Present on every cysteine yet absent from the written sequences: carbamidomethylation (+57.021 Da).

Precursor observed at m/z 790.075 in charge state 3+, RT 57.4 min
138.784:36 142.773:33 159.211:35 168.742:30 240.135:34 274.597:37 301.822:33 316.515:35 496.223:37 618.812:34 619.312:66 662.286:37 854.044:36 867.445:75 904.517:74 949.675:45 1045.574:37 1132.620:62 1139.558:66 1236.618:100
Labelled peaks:
867.445 y7
1139.558 y10 +SGQ
1236.618 y11 +P
618.812 y11++
904.517 b7
1132.620 b9 +ID
Peptide: FNRYPLIIDPSGQATEFIMR
Conf.: uncertain, 60%
Precursor neutral mass: 2367.203 Da

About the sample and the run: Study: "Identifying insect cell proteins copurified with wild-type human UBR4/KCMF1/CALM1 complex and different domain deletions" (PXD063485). The sample originates from Trichoplusia ni. Experimental condition: strain: High Five cells; material: purified recombinant human UBR4/KCMF1/CALM1 complex with copurified insect proteins; extract: HisTrap affinity and size-exclusion purification. The protease here was trypsin. Spectra were acquired by HCD fragmentation; the instrument was Orbitrap Exploris 480.